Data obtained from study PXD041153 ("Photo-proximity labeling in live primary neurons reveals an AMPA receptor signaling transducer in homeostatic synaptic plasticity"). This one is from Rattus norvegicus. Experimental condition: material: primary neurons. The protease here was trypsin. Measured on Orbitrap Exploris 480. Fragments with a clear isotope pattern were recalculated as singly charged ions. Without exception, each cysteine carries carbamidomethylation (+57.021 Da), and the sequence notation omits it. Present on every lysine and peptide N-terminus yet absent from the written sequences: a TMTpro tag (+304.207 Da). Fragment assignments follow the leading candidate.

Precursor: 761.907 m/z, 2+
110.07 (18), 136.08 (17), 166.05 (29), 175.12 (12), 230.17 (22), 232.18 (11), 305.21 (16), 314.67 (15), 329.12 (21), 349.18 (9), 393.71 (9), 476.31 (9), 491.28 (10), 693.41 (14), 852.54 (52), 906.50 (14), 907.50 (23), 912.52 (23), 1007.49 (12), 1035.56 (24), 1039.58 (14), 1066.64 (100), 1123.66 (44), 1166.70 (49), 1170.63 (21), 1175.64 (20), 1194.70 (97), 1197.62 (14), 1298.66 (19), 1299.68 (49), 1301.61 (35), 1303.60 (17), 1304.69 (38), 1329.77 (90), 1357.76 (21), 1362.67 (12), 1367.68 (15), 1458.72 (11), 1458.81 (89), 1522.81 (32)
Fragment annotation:
1066.64: b4
1194.70: b6
1329.77: a7
852.54: b2
1166.70: a6
1123.66: b5
1522.81: p
166.05: y1
329.12: y2
1357.76: b7
136.08: imm Y
305.21: tag ion
Best candidate: KDVDGAYM[+15.9949]
Probability: 0.99
Mods: oxidation on M8; Formula: C54[13C]14H109N11[15N]4O21S; Theoretical neutral mass: 1521.7994 Da; Explained intensity: 50%; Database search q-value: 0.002; Neutral mass: 1521.799 Da; Cleavage: one end was not made by the enzyme; Order not fixed by the main ion series: K1-D2, V3-D4